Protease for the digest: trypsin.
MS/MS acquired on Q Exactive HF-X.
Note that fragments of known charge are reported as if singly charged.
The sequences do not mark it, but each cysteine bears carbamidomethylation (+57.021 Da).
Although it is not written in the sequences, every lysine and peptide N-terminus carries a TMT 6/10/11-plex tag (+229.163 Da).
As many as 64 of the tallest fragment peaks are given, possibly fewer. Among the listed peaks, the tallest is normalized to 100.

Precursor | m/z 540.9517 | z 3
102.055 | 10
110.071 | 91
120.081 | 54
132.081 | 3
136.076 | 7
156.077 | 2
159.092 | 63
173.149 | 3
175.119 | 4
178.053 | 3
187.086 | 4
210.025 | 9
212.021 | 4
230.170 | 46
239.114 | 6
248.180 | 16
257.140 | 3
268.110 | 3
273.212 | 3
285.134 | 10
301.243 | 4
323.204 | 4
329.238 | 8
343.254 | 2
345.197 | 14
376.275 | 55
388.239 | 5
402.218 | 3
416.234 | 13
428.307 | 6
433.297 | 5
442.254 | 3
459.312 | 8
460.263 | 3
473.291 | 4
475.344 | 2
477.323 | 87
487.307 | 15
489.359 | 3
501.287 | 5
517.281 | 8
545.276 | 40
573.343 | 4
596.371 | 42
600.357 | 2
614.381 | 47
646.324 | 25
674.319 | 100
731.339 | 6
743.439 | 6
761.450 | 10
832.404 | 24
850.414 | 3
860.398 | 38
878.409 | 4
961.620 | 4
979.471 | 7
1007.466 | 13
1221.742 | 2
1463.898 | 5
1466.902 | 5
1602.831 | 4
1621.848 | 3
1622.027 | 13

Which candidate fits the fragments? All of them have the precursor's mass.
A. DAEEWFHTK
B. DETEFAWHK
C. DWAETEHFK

It's A: DAEEWFHTK. Matched b and y ions: 10 for A, 2 for B and 3 for C.

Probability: 99%
Peak labels:
376.275,y1 +K
477.323,y2 +T
614.381,y3 +H
761.450,y4 +F
345.197,b1 +D
416.234,b2 +A
545.276,b3 +E
674.319,b4 +E
860.398,b5 +W
1007.466,b6 +F
459.312,y2-H2O
596.371,y3-H2O
743.439,y4-H2O
388.239,a2
517.281,a3
646.324,a4
832.404,a5
979.471,a6
239.114,int(HT)
257.140,int(FH-CO)
285.134,int(FH)
102.055,imm. E
110.071,imm. H
120.081,imm. F
159.092,imm. W
230.170,cleaved tag